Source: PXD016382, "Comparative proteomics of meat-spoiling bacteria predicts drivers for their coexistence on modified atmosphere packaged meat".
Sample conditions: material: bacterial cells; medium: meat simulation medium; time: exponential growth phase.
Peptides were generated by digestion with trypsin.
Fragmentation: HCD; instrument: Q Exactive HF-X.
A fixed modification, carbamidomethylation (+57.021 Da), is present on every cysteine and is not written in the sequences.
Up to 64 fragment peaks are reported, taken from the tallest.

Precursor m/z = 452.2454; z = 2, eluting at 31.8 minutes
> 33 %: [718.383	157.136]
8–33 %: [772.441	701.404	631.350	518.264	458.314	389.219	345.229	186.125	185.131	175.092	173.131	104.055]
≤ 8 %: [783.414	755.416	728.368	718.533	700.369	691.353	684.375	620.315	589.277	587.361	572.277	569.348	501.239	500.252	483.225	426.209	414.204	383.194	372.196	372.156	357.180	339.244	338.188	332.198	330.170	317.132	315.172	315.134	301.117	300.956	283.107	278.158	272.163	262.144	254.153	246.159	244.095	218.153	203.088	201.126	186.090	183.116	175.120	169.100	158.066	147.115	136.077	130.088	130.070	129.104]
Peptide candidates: {"MANEIVAR": "secure"}
Precursor error: +13.1 ppm; Explained intensity: 26%; Backbone bonds with an ion: 7 of 7
Interpreted peaks: 104.055 (imm(M)), 175.092 (a2), 175.120 (y1), 203.088 (b2), 246.159 (y2), 315.134 (ANE internal), 317.132 (b3), 345.229 (y3), 357.180 (NEI internal), 458.314 (y4), 569.348 (y5-18), 587.361 (y5), 684.375 (y6-17), 701.404 (y6), 755.416 (y7-17), 772.441 (y7)